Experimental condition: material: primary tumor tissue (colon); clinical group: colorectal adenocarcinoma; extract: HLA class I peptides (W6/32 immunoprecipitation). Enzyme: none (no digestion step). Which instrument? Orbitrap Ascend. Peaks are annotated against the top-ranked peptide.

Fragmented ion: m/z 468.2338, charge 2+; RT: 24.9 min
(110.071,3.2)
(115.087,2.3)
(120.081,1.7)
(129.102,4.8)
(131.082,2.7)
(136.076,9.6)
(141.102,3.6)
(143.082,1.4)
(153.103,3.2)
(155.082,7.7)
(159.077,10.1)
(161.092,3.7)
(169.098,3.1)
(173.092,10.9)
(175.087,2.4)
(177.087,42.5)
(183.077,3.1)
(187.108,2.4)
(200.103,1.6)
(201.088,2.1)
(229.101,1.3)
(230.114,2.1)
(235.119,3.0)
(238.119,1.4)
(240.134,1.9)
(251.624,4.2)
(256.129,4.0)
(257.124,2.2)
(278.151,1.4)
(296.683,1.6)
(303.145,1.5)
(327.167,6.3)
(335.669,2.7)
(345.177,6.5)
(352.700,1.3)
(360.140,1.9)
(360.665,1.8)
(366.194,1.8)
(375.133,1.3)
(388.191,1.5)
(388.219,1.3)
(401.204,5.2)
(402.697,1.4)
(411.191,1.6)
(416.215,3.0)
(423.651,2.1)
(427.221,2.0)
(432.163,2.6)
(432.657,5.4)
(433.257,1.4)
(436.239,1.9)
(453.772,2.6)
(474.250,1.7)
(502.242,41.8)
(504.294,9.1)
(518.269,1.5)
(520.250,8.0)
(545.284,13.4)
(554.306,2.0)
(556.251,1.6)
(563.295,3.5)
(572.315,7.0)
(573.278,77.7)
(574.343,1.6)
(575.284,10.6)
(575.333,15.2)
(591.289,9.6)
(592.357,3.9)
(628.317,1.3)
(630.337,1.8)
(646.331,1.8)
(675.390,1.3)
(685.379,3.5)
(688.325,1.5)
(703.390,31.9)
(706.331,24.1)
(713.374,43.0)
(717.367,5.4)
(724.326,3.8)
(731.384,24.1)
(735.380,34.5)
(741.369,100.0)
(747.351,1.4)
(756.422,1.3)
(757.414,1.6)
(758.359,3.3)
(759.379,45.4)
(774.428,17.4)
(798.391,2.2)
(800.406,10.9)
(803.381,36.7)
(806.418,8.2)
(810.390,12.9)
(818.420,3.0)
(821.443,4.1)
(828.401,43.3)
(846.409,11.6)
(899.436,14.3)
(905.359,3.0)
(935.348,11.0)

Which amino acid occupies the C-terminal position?
Alanine (A).

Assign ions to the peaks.
177.087 → y2 +SA
345.177 → y4 +PA
416.215 → y5 +A
572.315 → y6 +R
735.380 → y7 +Y
806.418 → y8 +A
201.088 → b2 +EA
520.250 → b4 +YR
591.289 → b5 +A
759.379 → b7 +PA
846.409 → b8 +S
159.077 → y2-H2O
230.114 → y3-H2O
327.167 → y4-H2O
554.306 → y6-H2O
278.151 → y6-NH3++
717.367 → y7-H2O
183.077 → b2-H2O
502.242 → b4-H2O
251.624 → b4-H2O++
573.278 → b5-H2O
335.669 → b6-H2O++
741.369 → b7-H2O
828.401 → b8-H2O
173.092 → a2
563.295 → a5
731.384 → a7
818.420 → a8
141.102 → internal-AP-CO
169.098 → internal-AP
238.119 → internal-PAS-H2O
240.134 → internal-APA
256.129 → internal-PAS
136.076 → Y immonium

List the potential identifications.
EAYRAPASA, 0.99

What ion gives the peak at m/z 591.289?
The peak at m/z 591.289 is the ion b5, which here means the first 5 residues (EAYRA), charge 1+.

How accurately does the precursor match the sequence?
Referenced to the computed m/z of 468.2327, the error is +2.4 ppm.

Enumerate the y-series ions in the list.
y2, y4, y5, y6, y7 and y8.

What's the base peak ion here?
What appears at m/z 741.369 is b7-H2O, namely the first 7 residues (EAYRAPA), charge 1+ after loss of water.